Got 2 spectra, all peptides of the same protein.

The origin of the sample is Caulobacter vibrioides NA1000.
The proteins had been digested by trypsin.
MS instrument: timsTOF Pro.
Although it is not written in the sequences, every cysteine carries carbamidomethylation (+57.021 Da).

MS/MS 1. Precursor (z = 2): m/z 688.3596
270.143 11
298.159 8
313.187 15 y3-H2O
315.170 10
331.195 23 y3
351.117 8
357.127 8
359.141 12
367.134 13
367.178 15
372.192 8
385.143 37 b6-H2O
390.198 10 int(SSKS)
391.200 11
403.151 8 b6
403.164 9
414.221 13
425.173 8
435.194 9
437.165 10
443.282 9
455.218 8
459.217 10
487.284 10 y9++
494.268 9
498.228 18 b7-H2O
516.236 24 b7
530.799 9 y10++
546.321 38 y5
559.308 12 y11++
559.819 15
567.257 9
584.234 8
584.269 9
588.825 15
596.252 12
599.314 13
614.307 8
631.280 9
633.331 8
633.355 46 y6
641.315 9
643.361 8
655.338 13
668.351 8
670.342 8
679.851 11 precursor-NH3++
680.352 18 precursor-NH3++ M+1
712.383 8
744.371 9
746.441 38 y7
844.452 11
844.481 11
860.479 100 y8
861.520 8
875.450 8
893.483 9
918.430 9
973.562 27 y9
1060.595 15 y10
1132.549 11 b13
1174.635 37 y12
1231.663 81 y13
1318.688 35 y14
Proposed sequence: GSGGGSINLSSKSPK (prob. 99%)

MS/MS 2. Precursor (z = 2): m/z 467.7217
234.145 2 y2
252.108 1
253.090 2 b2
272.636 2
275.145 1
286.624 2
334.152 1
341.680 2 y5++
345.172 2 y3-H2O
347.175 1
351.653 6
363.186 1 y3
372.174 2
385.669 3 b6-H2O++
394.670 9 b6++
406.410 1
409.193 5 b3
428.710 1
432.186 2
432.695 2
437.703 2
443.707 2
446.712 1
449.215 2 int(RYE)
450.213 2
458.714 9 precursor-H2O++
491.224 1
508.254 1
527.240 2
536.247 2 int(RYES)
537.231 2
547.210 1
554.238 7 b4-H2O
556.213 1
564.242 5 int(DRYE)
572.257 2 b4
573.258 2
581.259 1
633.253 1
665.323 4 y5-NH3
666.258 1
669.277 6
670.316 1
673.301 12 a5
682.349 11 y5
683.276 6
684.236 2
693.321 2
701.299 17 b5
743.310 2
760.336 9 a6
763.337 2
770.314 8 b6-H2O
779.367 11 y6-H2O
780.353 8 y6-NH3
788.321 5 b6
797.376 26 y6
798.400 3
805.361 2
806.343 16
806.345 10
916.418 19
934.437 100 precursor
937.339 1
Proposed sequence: HDRYESK (prob. 99%)

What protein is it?
TonB-dependent receptor (CCNA_00028, A0A0H3C5S7).

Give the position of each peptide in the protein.
GSGGGSINLSSKSPK (171-185), HDRYESK (488-494).

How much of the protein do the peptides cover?
22 of the 773 residues, or 3%.